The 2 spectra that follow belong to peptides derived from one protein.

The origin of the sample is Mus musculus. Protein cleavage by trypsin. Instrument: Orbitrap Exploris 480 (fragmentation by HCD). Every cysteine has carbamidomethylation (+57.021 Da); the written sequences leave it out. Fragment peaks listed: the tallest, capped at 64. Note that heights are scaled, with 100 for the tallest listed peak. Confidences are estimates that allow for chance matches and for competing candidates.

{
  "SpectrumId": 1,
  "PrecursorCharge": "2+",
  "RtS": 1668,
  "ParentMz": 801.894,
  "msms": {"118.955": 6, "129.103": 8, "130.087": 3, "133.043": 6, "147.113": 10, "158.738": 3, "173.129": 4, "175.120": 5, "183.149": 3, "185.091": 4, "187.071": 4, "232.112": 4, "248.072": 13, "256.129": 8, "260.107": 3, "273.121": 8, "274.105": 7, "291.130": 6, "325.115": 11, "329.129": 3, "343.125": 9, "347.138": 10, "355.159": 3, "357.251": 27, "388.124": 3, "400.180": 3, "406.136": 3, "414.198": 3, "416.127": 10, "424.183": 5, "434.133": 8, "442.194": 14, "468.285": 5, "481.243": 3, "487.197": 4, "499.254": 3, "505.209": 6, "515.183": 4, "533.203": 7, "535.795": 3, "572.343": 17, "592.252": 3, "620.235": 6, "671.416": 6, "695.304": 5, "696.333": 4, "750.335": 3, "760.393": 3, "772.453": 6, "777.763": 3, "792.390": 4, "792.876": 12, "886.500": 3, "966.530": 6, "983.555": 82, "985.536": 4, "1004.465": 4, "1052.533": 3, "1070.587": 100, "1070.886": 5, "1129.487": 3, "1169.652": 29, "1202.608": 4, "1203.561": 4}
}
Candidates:
1) ADSCVSPNTVSQPLK [0.99]
Fragment matches:
147.113  y1
357.251  y3
572.343  y5
671.416  y6
772.453  y7
886.500  y8
983.555  y9
1070.587  y10
535.795  y10++
1169.652  y11
187.071  b2
274.105  b3
434.133  b4
533.203  b5
620.235  b6
129.103  y1-H2O
130.087  y1-NH3
468.285  y4-NH3
966.530  y9-NH3
416.127  b4-H2O
505.209  a5
185.091  internal SP
232.112  internal CV-CO
248.072  internal SC
260.107  internal CV
329.129  internal SCV-H2O
347.138  internal SCV
400.180  internal SPNT
499.254  internal PNTVS
133.043  immonium C(cam)

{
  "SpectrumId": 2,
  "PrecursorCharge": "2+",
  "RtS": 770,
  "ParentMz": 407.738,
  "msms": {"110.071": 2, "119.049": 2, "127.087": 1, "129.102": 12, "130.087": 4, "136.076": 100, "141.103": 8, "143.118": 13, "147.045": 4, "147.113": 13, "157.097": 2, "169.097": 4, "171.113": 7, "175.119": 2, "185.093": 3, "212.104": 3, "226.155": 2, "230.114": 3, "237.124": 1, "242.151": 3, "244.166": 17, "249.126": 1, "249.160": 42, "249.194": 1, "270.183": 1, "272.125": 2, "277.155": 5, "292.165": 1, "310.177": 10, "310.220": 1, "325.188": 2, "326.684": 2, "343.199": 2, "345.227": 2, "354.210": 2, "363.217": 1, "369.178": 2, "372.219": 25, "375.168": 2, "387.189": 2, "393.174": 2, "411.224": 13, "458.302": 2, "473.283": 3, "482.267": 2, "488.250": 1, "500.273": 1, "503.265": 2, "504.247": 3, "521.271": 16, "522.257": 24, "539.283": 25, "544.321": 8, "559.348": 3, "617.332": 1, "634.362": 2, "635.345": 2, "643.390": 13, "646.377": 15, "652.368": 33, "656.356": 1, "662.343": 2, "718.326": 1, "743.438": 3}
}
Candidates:
1) APSTTIPK [0.99]
Fragment matches:
147.113  y1
244.166  y2
458.302  y4
559.348  y5
646.377  y6
743.438  y7
372.219  y7++
169.097  b2
129.102  y1-H2O
130.087  y1-NH3
226.155  y2-H2O
363.217  y7-H2O++
141.103  a2

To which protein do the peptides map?
Nascent polypeptide-associated complex subunit alpha, muscle-specific form (Naca, P70670).